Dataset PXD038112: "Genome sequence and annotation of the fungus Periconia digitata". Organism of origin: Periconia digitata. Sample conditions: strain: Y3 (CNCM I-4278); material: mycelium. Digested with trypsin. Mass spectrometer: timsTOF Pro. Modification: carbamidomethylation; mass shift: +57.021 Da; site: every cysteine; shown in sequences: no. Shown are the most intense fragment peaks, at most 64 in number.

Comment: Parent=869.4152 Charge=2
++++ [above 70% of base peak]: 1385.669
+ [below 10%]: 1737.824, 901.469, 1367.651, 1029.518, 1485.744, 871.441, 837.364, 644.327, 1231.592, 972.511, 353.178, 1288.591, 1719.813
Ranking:
1) N[-17.0265]GVVPGSDGAGTVESVGPR | 35%
Peak annotations:
m/z 353.18: b4
m/z 644.33: y6
m/z 837.36: b10
m/z 901.47: y9
m/z 972.51: y10
m/z 1029.52: y11
m/z 1231.59: y13
m/z 1288.59: y14
m/z 1367.65: y15-H2O
m/z 1385.67: y15
m/z 1737.82: p